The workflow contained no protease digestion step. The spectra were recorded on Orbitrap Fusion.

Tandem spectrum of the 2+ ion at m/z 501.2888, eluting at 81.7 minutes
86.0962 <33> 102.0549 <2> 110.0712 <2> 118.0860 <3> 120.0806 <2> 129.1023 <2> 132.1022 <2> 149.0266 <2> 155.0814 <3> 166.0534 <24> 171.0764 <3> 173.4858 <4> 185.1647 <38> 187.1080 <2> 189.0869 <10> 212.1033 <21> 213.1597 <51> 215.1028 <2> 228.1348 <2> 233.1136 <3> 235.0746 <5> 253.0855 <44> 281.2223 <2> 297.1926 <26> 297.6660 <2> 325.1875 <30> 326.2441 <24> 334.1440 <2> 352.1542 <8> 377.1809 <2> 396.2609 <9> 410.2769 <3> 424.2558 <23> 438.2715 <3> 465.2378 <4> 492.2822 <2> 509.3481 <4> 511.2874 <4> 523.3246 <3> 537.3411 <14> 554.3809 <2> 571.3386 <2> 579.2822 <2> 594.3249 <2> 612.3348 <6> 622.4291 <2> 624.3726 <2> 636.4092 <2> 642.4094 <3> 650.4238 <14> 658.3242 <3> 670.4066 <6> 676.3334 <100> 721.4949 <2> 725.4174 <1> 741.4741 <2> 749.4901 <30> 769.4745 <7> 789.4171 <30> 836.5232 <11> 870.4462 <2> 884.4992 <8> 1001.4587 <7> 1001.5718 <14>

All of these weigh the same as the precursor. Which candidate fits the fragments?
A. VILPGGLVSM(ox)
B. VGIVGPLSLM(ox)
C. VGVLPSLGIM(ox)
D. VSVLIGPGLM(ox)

A
Match counts for b and y ions: 13 for A, 4 for B, 2 for C and 3 for D.

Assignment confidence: confident, 99%
Marked peaks:
86.0962  imm L/I
102.0549  y1-CH4SO
155.0814  int. PG
166.0534  y1
185.1647  a2
187.1080  int. VS
189.0869  y2-CH4SO
212.1033  int. PGG
213.1597  b2
228.1348  int. GGL
235.0746  y2-H2O
253.0855  y2
325.1875  int. LPGG
326.2441  b3
334.1440  y3-H2O
352.1542  y3
424.2558  int. PGGLV
465.2378  y4
492.2822  precursor-H2O^2
509.3481  a6
511.2874  int. PGGLVS
537.3411  b6
579.2822  y6
612.3348  y7-CH4SO
622.4291  a7
650.4238  b7
658.3242  y7-H2O
676.3334  y7
721.4949  a8
725.4174  y8-CH4SO
749.4901  b8
789.4171  y8
836.5232  b9
884.4992  y9-H2O
1001.5718  precursor